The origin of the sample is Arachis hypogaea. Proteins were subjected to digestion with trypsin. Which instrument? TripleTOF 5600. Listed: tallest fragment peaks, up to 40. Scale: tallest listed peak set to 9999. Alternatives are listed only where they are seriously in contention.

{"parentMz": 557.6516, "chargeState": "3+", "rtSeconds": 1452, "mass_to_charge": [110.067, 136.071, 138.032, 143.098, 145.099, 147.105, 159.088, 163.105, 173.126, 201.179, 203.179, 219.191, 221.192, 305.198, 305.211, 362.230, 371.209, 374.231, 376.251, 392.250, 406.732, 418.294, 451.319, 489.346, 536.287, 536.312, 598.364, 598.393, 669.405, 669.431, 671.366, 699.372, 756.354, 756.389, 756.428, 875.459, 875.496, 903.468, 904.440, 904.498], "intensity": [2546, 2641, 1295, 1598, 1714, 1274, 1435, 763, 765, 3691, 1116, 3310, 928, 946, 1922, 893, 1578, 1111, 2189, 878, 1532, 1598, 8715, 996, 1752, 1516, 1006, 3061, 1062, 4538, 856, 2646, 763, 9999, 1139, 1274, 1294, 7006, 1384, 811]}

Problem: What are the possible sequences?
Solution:
- [iTRAQ8plex]-SSGYGFVAFK[iTRAQ8plex] (prob. 99%)

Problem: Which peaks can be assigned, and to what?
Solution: 392.250 b1, 451.319 y1, 536.312 b3, 598.393 y2, 669.431 y3, 699.372 b4, 756.389 b5, 903.468 b6

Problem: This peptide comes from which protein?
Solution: RRM domain-containing protein (Ahy_A08g038465, A0A445BTI0), residues 253 to 262; number of other genes with the same peptide: 1.

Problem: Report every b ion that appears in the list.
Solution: b1, b3, b4, b5 and b6.

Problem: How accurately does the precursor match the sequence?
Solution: The calculated value is m/z 557.6502, and the resulting error is +2.4 ppm.